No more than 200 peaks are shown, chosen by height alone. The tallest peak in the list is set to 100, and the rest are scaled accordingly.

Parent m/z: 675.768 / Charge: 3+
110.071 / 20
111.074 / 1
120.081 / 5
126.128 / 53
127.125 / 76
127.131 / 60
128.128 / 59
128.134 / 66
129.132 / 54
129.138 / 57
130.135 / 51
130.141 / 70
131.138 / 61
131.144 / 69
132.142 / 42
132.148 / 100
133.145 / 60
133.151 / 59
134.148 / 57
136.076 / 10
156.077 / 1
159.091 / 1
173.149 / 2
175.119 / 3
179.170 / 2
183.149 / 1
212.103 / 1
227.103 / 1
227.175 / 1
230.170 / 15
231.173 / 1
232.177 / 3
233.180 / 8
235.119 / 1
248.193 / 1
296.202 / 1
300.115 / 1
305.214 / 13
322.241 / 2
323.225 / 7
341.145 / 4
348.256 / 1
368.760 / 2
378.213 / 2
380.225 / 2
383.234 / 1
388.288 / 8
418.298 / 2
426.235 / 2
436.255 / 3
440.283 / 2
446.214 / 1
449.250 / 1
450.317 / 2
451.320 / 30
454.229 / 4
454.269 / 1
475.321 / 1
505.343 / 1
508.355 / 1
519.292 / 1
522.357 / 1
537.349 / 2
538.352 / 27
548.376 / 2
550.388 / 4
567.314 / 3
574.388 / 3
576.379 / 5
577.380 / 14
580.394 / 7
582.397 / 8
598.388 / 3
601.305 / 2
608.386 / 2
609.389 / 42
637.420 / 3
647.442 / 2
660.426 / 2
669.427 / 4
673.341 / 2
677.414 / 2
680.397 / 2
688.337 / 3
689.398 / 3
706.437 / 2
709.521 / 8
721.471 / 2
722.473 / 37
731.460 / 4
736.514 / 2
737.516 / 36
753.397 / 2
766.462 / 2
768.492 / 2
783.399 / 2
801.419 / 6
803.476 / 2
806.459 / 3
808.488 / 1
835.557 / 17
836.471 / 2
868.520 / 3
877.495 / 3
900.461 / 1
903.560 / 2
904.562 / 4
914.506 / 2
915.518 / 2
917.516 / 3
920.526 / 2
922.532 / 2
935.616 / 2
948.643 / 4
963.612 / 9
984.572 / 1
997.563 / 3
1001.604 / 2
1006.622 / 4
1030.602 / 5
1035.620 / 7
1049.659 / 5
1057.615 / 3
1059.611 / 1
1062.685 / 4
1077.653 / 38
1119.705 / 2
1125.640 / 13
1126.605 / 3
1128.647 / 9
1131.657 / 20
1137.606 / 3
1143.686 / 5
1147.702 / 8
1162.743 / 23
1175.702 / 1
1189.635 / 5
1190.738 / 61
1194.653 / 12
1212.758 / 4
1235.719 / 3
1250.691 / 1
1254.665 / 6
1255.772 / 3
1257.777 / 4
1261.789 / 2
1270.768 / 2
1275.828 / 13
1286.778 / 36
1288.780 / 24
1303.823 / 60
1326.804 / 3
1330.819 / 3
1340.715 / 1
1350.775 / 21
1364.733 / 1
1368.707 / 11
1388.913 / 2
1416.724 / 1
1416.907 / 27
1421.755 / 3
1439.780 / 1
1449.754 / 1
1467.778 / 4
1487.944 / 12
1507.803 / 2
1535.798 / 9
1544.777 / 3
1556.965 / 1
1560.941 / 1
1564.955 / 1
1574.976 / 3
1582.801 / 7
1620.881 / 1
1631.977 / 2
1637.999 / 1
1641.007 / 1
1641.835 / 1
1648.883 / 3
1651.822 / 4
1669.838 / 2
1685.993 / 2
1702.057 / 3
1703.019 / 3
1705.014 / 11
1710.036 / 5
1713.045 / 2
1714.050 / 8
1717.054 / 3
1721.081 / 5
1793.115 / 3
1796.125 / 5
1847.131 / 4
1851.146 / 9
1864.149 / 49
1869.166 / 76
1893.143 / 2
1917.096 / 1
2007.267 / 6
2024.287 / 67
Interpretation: (+304.21)-K(+304.21)PENLLLASK(+304.21) (99%)
Mods: a TMTpro tag on the N-terminus, a TMTpro tag on K1 and a TMTpro tag on K10
Theoretical neutral mass: 2024.2815 Da
Share of listed intensity explained: 66%
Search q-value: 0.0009
Observed mass: 2024.282 Da
Specificity: one end was not made by the enzyme
Order taken from the database: P2-E3
Peak labels: 132.148 is reporter, 127.125 is reporter, 130.141 is reporter, 131.144 is reporter, 128.134 is reporter, 1190.738 is b5, 131.138 is reporter, 1303.823 is b6, 127.131 is reporter, 133.145 is reporter, 128.128 is reporter, 133.151 is reporter, 129.138 is reporter, 134.148 is reporter, 129.132 is reporter, 126.128 is reporter, 130.135 is reporter, 609.389 is y3, 132.142 is reporter, 1077.653 is b4, 722.473 is y4, 737.516 is b1, 451.320 is y1, 1416.907 is b7, 538.352 is y2, 1288.780 is y9, 1162.743 is a5, 835.557 is y5, 305.214 is cleaved tag, 1275.828 is a6, 1487.944 is b8, 963.612 is b3, 709.521 is a1, 1049.659 is a4, 454.229 is internal PENL, 948.643 is y6, 341.145 is internal PEN, 1062.685 is y7, 1574.976 is b9, 567.314 is internal PENLL, 1388.913 is a7, 1270.768 is y9-18, 680.397 is internal PENLLL, 935.616 is a3, 227.103 is internal PE, 1556.965 is b9-18, 227.175 is internal LL

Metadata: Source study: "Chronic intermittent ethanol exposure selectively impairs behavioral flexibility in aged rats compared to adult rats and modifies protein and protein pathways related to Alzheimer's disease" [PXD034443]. Biological source: Rattus norvegicus. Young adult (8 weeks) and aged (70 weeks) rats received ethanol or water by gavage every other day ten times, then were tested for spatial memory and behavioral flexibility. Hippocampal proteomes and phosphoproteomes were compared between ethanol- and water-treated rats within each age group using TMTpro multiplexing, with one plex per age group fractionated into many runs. The sample: material: hippocampus; time: young adult (8 weeks old at start); tmt mix: ethanol gavage and water gavage rats; fraction: 17. The proteins underwent trypsin digestion. For these measurements the instrument was Q Exactive HF.